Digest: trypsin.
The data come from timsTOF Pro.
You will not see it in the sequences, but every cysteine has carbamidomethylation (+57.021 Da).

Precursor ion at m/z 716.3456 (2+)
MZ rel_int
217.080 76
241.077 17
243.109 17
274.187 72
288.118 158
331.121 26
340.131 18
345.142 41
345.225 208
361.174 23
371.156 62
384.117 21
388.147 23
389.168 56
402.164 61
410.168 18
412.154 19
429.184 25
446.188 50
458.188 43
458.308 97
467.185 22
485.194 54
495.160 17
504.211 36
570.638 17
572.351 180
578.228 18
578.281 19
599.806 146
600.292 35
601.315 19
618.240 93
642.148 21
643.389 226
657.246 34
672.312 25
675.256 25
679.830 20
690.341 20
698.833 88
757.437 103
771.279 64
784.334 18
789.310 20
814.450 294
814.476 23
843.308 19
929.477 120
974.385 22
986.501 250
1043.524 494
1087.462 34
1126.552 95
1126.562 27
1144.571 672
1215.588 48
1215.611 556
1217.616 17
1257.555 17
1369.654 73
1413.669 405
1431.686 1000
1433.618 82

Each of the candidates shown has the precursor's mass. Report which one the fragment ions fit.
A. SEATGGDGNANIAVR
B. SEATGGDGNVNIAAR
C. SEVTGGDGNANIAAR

Answer: A (SEATGGDGNANIAVR).

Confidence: 0.99
Annotation:
- 217.080: b2
- 243.109: internal GNA
- 274.187: y2
- 288.118: b3
- 345.225: y3
- 361.174: a4
- 371.156: b4-18
- 389.168: b4
- 446.188: b5
- 458.308: y4
- 485.194: b6-18
- 572.351: y5
- 618.240: b7
- 643.389: y6
- 657.246: b8-18
- 675.256: b8
- 757.437: y7
- 771.279: b9-18
- 789.310: b9
- 814.450: y8
- 843.308: b10-17
- 929.477: y9
- 974.385: b11
- 986.501: y10
- 1043.524: y11
- 1087.462: b12
- 1126.562: y12-18
- 1144.571: y12
- 1215.611: y13
- 1257.555: b14
- 1431.686: prec